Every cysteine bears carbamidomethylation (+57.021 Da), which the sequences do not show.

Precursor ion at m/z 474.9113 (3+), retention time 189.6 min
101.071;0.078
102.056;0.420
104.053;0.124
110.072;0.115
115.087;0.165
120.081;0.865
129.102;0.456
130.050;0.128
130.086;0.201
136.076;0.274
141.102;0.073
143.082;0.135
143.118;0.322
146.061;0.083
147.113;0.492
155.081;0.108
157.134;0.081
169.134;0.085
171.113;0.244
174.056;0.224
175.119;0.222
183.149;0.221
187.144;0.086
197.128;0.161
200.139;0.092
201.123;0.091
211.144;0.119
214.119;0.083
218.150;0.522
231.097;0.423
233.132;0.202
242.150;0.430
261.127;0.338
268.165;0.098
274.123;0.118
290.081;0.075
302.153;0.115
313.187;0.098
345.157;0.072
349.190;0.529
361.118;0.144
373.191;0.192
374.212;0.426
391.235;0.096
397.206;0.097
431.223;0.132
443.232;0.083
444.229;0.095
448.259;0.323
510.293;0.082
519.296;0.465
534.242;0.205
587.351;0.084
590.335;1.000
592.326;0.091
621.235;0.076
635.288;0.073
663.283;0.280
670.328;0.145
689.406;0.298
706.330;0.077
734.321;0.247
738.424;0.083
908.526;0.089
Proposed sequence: M(+15.99)LLCEAVAAVMAK, probability 0.99
Formula: C60H107N15O18S3
Monoisotopic mass: 1421.7081 Da
Bonds covered: 11 of 12
Protein's organism: Homo sapiens
Residues whose order the peaks leave open: M1-L2
Identified fragments:
- 147.113: y1
- 218.150: y2
- 349.190: y3
- 448.259: y4
- 519.296: y5
- 590.335: y6
- 689.406: y7
- 261.127: b2
- 374.212: b3
- 534.242: b4
- 663.283: b5
- 734.321: b6
- 129.102: y1-H2O
- 130.086: y1-NH3
- 200.139: y2-H2O
- 201.123: y2-NH3
- 197.128: b2-CH4SO
- 670.328: b6-CH4SO
- 233.132: a2
- 635.288: a5
- 706.330: a6
- 115.087: int AA-CO
- 143.082: int AA
- 143.118: int AV-CO
- 171.113: int AV
- 242.150: int AVA
- 274.123: int LC
- 290.081: int CE
- 302.153: int AVM
- 313.187: int AVAA
- 361.118: int CEA
- 373.191: int AAVM
- 102.056: imm. E
- 104.053: imm. M

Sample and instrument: The sample is from Homo sapiens. Recorded for this sample: material: cell line; strain: HEYA8. Proteolysis was carried out with trypsin. Fragmented by HCD.